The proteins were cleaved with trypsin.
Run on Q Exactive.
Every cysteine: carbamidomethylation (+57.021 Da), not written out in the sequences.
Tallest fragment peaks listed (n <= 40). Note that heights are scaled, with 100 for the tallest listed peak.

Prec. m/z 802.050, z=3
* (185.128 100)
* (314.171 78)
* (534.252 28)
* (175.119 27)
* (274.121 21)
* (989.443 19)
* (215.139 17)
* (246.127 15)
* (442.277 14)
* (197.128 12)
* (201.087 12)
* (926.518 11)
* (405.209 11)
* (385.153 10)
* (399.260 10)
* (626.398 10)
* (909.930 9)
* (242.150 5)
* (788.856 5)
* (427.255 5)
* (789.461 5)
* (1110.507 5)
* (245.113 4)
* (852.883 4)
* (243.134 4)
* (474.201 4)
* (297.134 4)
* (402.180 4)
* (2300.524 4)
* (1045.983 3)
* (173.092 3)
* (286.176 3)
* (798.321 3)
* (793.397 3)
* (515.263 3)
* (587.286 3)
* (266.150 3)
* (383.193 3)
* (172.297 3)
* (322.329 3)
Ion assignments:
175.119	y(1) +R
405.209	y(3) +TE
534.252	y(4) +E
788.856	y(13)++
852.883	y(14)++ +Q
989.443	y(16)++ +CL
1045.983	y(17)++ +I
1110.507	y(18)++ +E
185.128	b(2) +LA
314.171	b(3) +E
427.255	b(4) +I
587.286	b(5) +C
286.176	a(3)
399.260	a(4)
173.092	AE-CO internal
201.087	AE internal
215.139	EI-CO internal
242.150	LQ internal
243.134	EI internal
246.127	IC-CO internal
274.121	IC internal
402.180	CLQ internal
474.201	AEIC internal
515.263	ICLQ internal
Potential peptides:
* LAEICLQLEEEEARADETER (confidence 0.90)
Modifications: only the fixed ones
Chemical formula: C98H162N28O40S
Explained intensity: 80%
Backbone bonds with an ion: 9 of 19
Observed mass: 2403.128 Da